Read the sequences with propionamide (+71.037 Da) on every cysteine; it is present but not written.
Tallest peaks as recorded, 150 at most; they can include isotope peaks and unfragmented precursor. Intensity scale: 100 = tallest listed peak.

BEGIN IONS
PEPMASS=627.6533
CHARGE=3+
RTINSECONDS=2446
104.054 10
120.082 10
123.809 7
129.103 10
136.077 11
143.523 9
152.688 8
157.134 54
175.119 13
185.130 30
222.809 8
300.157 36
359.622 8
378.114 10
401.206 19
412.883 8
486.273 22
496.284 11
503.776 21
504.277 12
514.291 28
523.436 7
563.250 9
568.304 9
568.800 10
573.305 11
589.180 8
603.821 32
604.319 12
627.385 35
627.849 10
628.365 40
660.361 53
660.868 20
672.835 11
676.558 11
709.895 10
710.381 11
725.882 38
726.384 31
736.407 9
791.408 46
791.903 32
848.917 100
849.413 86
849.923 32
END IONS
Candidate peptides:
* ALDMMLAEGLENVYRR (almost certain)
Modifications: none
Chemical formula: C80H133N23O25S2
Intensity explained: 64%
Backbone bonds with an ion: 8 of 15
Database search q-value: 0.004
Observed mass: 1879.938 Da
Interpreted peaks: 175.119 is y1, 503.776 is y8 2+, 568.304 is y9 2+, 603.821 is y10 2+, 660.361 is y11 2+, 725.882 is y12 2+, 791.408 is y13 2+, 848.917 is y14 2+, 185.130 is b2, 300.157 is b3, 157.134 is a2, 104.054 is imm M, 136.077 is imm Y, 504.277 is y8 2+ isotope, 568.800 is y9 2+ isotope, 604.319 is y10 2+ isotope, 660.868 is y11 2+ isotope, 726.384 is y12 2+ isotope, 791.903 is y13 2+ isotope, 849.413 is y14 2+ isotope

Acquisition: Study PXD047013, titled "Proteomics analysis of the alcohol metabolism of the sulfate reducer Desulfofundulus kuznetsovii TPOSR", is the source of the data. The sample comes from Desulfofundulus sp. TPOSR. Conditions of this sample: strain: TPOSR (DSM 110707); genome: GCF_011393055.1; material: cells; treatment: lactate (20 mM) as electron donor; time: mid-exponential phase. Proteins were subjected to digestion with trypsin. The mass spectrometer used was Orbitrap Exploris 480, with HCD as the fragmentation method.